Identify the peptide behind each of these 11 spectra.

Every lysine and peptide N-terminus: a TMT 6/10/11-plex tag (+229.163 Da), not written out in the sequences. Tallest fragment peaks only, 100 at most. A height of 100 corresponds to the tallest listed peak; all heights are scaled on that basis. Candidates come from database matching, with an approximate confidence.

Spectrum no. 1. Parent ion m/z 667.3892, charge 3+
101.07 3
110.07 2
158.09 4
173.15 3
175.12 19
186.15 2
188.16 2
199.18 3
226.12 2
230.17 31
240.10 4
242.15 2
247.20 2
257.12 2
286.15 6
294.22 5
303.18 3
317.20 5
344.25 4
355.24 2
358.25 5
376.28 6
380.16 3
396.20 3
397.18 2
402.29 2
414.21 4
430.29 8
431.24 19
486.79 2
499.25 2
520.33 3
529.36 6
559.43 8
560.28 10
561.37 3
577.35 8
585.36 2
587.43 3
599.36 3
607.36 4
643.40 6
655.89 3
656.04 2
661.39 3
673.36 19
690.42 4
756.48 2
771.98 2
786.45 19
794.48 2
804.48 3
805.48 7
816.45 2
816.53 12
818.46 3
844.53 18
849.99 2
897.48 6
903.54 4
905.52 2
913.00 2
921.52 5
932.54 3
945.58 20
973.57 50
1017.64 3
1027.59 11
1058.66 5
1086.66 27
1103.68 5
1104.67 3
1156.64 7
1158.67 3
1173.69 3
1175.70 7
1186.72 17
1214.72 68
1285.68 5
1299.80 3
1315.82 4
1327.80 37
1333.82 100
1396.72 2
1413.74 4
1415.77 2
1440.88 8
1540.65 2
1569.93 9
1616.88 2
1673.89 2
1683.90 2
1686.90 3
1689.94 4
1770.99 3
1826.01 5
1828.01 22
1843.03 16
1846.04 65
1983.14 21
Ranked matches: {"KQEELQLLEQQR": 0.99}
Precursor error: -0.5 ppm
Order not fixed by the main ion series: none
Fragment annotation: imm(Q) at 101.07; y1-NH3+ at 158.09; y1+ at 175.12; tag ion at 230.17; int(LQ) at 242.15; int(QQ) at 257.12; y2-NH3+ at 286.15; b1++ at 294.22; y2+ at 303.18; int(LQL) at 355.24; b2++ at 358.25; y3-NH3+ at 414.21; y3+ at 431.24; int(LEQQ) at 499.25; a1+ at 559.43; y4+ at 560.28; b1+ at 587.43; b7-NH3++ at 655.89; p-H2O+++ at 661.39; y5+ at 673.36; y6+ at 786.45; a3+ at 816.53; b3+ at 844.53; y7-NH3+ at 897.48; a4+ at 945.58; b4+ at 973.57; y8+ at 1027.59; a5+ at 1058.66; b5+ at 1086.66; y9+ at 1156.64; a6+ at 1186.72; b6+ at 1214.72; y10+ at 1285.68; a7+ at 1299.80; b7+ at 1327.80; y11-NH3+ at 1396.72; y11+ at 1413.74; b8+ at 1440.88; b9+ at 1569.93

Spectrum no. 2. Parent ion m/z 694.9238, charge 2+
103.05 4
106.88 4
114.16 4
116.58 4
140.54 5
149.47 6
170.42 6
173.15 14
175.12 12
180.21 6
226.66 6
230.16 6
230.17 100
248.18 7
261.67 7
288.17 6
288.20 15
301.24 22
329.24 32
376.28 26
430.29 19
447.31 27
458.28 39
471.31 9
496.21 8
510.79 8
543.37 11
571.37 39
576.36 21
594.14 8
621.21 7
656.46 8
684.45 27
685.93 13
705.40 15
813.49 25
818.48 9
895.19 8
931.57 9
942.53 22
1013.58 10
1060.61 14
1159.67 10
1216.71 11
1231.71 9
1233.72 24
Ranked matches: {"VELLEEAK": 0.99}
Precursor error: +0.2 ppm
Order not fixed by the main ion series: none
Fragment annotation: tag ion at 230.17; a1+ at 301.24; b1+ at 329.24; y1+ at 376.28; a2+ at 430.29; y2+ at 447.31; b2+ at 458.28; a3+ at 543.37; b3+ at 571.37; y3+ at 576.36; a4+ at 656.46; b4+ at 684.45; y4+ at 705.40; b5+ at 813.49; y5+ at 818.48; y6+ at 931.57; b6+ at 942.53; b7+ at 1013.58; y7+ at 1060.61

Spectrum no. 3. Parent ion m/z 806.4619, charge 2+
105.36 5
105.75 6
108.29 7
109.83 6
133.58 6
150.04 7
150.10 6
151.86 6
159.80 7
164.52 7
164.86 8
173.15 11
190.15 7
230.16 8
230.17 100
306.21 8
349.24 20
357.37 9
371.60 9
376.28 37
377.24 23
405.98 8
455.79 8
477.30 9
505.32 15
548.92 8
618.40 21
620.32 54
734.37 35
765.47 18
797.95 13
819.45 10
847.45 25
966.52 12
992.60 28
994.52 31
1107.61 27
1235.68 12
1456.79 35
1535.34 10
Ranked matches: {"FQDNLFLEK": 0.99}
Precursor error: +1.2 ppm
Order not fixed by the main ion series: Q2-D3
Fragment annotation: tag ion at 230.17; a1+ at 349.24; y1+ at 376.28; b1+ at 377.24; a2+ at 477.30; y2+ at 505.32; y3+ at 618.40; b3+ at 620.32; b4+ at 734.37; y4+ at 765.47; p-NH3++ at 797.95; a5+ at 819.45; b5+ at 847.45; a6+ at 966.52; y6+ at 992.60; b6+ at 994.52; b7+ at 1107.61; y8+ at 1235.68

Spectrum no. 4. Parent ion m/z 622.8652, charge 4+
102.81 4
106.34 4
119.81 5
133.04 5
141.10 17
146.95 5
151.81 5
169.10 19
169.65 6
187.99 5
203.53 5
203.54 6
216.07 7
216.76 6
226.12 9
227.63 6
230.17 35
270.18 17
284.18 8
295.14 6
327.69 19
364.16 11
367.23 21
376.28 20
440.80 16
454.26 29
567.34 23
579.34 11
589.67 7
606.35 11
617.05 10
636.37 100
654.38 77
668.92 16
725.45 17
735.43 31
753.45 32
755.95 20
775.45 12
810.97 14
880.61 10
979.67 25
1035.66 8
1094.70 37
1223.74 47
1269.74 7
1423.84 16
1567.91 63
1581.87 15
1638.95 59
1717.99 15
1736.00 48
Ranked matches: {"HSISVPAGSSLEDVFKK": 0.99}
Precursor error: +0.5 ppm
Order not fixed by the main ion series: F15-K16
Fragment annotation: int(PA-CO) at 141.10; int(PA) at 169.10; int(PAG) at 226.12; b2++ at 227.63; tag ion at 230.17; b3++ at 284.18; b4++ at 327.69; b1+ at 367.23; y1+ at 376.28; y3++ at 440.80; b2+ at 454.26; b3+ at 567.34; y12+++ at 579.34; b4-H2O+ at 636.37; b4+ at 654.38; y7++ at 668.92; a5+ at 725.45; b5-H2O+ at 735.43; b5+ at 753.45; y9++ at 755.95; y10-H2O++ at 775.45; y11-H2O++ at 810.97; y3+ at 880.61; y4+ at 979.67; y5+ at 1094.70; y6+ at 1223.74; y8+ at 1423.84; y10+ at 1567.91; y11+ at 1638.95; y12-H2O+ at 1717.99; y12+ at 1736.00

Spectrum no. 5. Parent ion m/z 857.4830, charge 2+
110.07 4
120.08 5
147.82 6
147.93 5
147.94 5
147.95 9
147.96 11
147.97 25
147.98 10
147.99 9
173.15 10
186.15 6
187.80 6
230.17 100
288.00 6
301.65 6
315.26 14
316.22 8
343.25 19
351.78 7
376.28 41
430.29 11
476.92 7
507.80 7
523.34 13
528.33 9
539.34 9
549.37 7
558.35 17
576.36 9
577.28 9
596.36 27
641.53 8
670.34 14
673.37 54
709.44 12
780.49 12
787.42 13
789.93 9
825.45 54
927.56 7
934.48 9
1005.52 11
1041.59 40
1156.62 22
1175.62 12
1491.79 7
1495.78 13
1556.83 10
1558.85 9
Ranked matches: {"LSQDNFALGYK": 0.99}
Precursor error: +0.7 ppm
Order not fixed by the main ion series: none
Fragment annotation: imm(F) at 120.08; tag ion at 230.17; a1+ at 315.26; b1+ at 343.25; y1+ at 376.28; b2+ at 430.29; y2+ at 539.34; b3+ at 558.35; y3+ at 596.36; b4+ at 673.37; y4+ at 709.44; y5+ at 780.49; b5+ at 787.42; y6+ at 927.56; b6+ at 934.48; b7+ at 1005.52; y7+ at 1041.59; y8+ at 1156.62; b9+ at 1175.62

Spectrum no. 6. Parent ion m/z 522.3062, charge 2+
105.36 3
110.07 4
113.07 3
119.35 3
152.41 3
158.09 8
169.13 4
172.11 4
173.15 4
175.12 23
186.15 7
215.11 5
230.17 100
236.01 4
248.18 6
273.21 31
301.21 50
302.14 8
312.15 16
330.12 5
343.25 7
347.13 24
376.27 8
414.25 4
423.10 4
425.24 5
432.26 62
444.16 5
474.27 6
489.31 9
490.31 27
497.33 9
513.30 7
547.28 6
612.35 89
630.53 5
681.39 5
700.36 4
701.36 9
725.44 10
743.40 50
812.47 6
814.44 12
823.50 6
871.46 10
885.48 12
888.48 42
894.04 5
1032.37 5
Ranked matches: {"APVDISGR": 0.99}
Precursor error: +0.4 ppm
Order not fixed by the main ion series: P2-V3
Fragment annotation: y1-NH3+ at 158.09; y1+ at 175.12; y2-NH3+ at 215.11; tag ion at 230.17; a1+ at 273.21; b1+ at 301.21; y3-NH3+ at 302.14; int(PVD) at 312.15; y4-H2O+ at 414.25; int(PVDI) at 425.24; y4+ at 432.26; b3+ at 497.33; p-H2O++ at 513.30; y5+ at 547.28; b4+ at 612.35; b5+ at 725.44; y7+ at 743.40; b6+ at 812.47

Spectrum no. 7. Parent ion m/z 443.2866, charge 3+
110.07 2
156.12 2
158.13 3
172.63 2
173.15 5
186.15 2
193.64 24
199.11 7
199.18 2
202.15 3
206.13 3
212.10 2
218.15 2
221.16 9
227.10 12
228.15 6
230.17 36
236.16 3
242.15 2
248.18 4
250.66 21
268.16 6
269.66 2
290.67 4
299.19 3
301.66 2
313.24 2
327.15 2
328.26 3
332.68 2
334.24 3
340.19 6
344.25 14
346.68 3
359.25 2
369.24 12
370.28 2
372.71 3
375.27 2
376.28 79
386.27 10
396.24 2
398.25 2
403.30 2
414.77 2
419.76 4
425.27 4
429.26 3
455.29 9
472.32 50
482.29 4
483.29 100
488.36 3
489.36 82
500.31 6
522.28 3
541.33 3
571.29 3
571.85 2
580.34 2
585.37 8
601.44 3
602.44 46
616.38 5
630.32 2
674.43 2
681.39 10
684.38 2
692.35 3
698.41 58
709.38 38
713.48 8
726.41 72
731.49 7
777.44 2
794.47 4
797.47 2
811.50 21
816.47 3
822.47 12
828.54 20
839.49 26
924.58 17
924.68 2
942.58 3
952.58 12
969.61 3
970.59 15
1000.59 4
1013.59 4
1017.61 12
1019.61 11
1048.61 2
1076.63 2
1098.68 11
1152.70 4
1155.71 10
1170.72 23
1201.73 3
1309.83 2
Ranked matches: {"RNPELLK": 0.99}
Precursor error: -0.7 ppm
Order not fixed by the main ion series: none
Fragment annotation: b1++ at 193.64; int(PE-CO) at 199.11; int(NP) at 212.10; int(PE) at 227.10; tag ion at 230.17; b2-NH3++ at 242.15; b2++ at 250.66; b3-NH3++ at 290.67; b3++ at 299.19; int(PEL) at 340.19; y1-NH3+ at 359.25; y1+ at 376.28; b1+ at 386.27; y5++ at 414.77; a2+ at 472.32; b2-NH3+ at 483.29; y2+ at 489.36; b2+ at 500.31; b3-NH3+ at 580.34; y3+ at 602.44; a4+ at 698.41; b4-NH3+ at 709.38; y4-H2O+ at 713.48; b4+ at 726.41; y4+ at 731.49; a5+ at 811.50; b5-NH3+ at 822.47; y5+ at 828.54; b5+ at 839.49; a6+ at 924.58; y6+ at 942.58; b6+ at 952.58

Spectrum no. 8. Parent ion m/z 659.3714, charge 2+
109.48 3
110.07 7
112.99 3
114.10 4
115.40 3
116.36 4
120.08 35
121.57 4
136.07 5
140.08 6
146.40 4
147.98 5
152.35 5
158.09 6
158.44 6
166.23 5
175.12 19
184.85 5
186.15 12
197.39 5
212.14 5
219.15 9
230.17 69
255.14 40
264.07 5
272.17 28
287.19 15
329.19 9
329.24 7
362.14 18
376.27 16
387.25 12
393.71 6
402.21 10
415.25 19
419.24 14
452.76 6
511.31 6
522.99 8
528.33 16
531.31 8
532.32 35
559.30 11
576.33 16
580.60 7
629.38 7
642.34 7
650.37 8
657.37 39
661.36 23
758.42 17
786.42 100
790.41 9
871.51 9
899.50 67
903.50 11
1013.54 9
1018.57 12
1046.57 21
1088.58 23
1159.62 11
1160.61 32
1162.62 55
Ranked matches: {"GQLEELFPR": 0.99}
Precursor error: -0.7 ppm
Order not fixed by the main ion series: none
Fragment annotation: imm(F) at 120.08; y1-NH3+ at 158.09; y1+ at 175.12; tag ion at 230.17; y2-NH3+ at 255.14; y2+ at 272.17; b1+ at 287.19; a2+ at 387.25; y3-NH3+ at 402.21; b2+ at 415.25; y3+ at 419.24; b3-NH3+ at 511.31; b3+ at 528.33; y4+ at 532.32; a4+ at 629.38; p-H2O++ at 650.37; b4+ at 657.37; y5+ at 661.36; a5+ at 758.42; b5+ at 786.42; y6+ at 790.41; a6+ at 871.51; b6+ at 899.50; y7+ at 903.50; y8-H2O+ at 1013.54; a7+ at 1018.57; b7+ at 1046.57

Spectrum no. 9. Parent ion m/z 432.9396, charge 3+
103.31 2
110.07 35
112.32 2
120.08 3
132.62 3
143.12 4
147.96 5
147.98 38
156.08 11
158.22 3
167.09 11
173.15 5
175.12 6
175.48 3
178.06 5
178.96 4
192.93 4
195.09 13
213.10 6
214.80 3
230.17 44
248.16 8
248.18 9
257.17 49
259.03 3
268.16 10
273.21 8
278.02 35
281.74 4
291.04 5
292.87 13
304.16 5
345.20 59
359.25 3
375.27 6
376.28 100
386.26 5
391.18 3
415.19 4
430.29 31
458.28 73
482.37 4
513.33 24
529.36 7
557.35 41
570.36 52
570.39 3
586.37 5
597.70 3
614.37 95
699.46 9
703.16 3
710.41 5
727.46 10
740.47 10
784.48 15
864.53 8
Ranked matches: {"DIVGIGHK": 0.99}
Precursor error: +0.2 ppm
Order not fixed by the main ion series: none
Fragment annotation: imm(H) at 110.07; int(GH-CO) at 167.09; int(GH) at 195.09; tag ion at 230.17; y2++ at 257.17; b1+ at 345.20; y1-NH3+ at 359.25; y1+ at 376.28; a2+ at 430.29; b2+ at 458.28; y2+ at 513.33; a3+ at 529.36; b3+ at 557.35; y3+ at 570.36; a4+ at 586.37; b4+ at 614.37; a5+ at 699.46; b5+ at 727.46; y5+ at 740.47; b6+ at 784.48

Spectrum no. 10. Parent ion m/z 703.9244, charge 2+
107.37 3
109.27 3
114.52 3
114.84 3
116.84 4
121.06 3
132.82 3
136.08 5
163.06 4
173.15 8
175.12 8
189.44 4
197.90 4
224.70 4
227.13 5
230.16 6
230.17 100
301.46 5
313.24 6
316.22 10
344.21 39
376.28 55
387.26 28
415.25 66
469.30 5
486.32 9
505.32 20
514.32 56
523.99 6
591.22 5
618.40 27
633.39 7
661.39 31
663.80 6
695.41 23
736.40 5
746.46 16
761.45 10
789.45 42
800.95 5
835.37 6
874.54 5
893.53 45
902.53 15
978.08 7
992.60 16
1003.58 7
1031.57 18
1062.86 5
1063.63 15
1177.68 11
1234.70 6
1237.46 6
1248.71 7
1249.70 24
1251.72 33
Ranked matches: {"NAVFQLEK": 0.99}
Precursor error: +0.5 ppm
Order not fixed by the main ion series: none
Fragment annotation: tag ion at 230.17; a1+ at 316.22; b1+ at 344.21; y1+ at 376.28; a2+ at 387.26; b2+ at 415.25; a3+ at 486.32; y2+ at 505.32; b3+ at 514.32; y3+ at 618.40; a4+ at 633.39; b4+ at 661.39; p-NH3++ at 695.41; y4+ at 746.46; a5+ at 761.45; b5+ at 789.45; a6+ at 874.54; y5+ at 893.53; b6+ at 902.53; y6+ at 992.60; a7+ at 1003.58; b7+ at 1031.57; y7+ at 1063.63

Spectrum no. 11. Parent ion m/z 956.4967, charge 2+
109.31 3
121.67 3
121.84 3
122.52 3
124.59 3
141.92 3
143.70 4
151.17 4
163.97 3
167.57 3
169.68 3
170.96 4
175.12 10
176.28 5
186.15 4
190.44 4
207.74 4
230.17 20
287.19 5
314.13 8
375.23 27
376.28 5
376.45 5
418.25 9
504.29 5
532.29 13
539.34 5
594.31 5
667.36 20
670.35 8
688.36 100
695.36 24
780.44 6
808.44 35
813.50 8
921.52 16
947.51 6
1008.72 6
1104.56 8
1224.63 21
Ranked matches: {"TSNYLISTDPTDLSR": 0.99}
Precursor error: +0.0 ppm
Order not fixed by the main ion series: T1-S2, S7-D9, P10-D12, L13-S14
Fragment annotation: y1+ at 175.12; tag ion at 230.17; int(TDP) at 314.13; y3+ at 375.23; b2+ at 418.25; a3+ at 504.29; b3+ at 532.29; a4+ at 667.36; y6-H2O+ at 670.35; y6+ at 688.36; b4+ at 695.36; a5+ at 780.44; b5+ at 808.44; b6+ at 921.52; y10+ at 1104.56; b9+ at 1224.63

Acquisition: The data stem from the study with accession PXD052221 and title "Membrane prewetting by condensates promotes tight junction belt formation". Sample origin: Canis lupus familiaris. The enzyme used for digestion was trypsin. Instrument used: Orbitrap Fusion Lumos.